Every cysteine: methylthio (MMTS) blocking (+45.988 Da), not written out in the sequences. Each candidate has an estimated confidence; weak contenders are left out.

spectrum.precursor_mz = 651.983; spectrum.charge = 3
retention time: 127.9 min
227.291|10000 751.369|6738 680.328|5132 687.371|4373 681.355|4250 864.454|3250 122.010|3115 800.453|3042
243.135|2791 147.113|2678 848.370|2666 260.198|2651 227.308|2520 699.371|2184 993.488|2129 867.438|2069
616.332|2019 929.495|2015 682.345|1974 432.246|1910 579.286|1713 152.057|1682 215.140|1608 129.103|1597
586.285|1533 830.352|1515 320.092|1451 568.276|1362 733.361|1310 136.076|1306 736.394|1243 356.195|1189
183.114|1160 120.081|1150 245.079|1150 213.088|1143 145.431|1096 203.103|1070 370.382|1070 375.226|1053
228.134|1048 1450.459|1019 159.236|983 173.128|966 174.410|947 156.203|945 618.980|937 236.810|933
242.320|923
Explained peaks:
y7	751.369
y6	680.328
y7-CH4SO	687.371
b6-H2O	681.355
y8	864.454
y8-CH4SO	800.453
internal-LE	243.135
y1	147.113
b7	848.370
y2	260.198
b6	699.371
y9	993.488
y6-CH4SO	616.332
y9-CH4SO	929.495
b6-NH3	682.345
y4	432.246
y5	579.286
internal-TL	215.140
y1-H2O	129.103
b5	586.285
b7-H2O	830.352
internal-M(+15.99)GD	320.092
b5-H2O	568.276
y7-H2O	733.361
internal-LQN	356.195
b2-H2O	213.088
a2	203.103
y3	375.226
internal-NL	228.134
Plausible peptides:
- ETLQNLCLELATM(+15.99)GDLK 99%
Mods: oxidation on M13
Formula: C81H140N20O29S3
Theoretical neutral mass: 1952.9257 Da
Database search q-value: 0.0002
Order not fixed by the main ion series: E1-N5

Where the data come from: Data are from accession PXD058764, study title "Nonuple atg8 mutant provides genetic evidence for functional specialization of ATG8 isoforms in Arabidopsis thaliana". The biological material was derived from Arabidopsis thaliana. The sample: strain: Col-0; material: seedlings, 7-day-old; extract: streptavidin pull-down of biotinylated proteins, on-bead trypsin digest. The sample was digested using trypsin. Tandem mass spectra were obtained on Orbitrap Exploris 480 by means of HCD fragmentation.